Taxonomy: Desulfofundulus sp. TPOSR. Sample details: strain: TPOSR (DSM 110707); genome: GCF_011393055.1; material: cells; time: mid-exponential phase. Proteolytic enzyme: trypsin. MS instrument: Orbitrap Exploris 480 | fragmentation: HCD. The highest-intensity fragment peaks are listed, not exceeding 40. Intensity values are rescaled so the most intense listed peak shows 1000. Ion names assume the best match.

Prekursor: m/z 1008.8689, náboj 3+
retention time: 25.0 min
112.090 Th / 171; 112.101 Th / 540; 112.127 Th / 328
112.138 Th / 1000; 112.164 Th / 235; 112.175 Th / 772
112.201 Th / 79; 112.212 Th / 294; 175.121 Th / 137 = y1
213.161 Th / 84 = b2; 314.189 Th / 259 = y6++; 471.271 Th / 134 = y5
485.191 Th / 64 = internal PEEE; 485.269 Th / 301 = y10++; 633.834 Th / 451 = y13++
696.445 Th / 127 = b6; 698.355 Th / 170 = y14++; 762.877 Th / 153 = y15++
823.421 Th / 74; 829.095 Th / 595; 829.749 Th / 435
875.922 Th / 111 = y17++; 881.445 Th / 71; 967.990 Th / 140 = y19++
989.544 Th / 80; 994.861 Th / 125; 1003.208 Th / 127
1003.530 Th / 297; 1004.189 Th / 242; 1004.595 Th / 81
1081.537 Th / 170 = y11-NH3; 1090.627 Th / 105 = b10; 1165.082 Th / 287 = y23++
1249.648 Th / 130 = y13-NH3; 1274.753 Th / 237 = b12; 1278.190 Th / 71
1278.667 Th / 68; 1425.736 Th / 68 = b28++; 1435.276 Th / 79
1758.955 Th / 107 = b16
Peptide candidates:
- LVLVDRPAPEALPEEEPAEAAAERPAGAR (prob. 90%)
PTMs: none
Chemical formula: C131H214N38O44
Theoretical neutral mass: 3023.5676 Da
Precursor error: +5.7 ppm
Share of listed intensity explained: 36%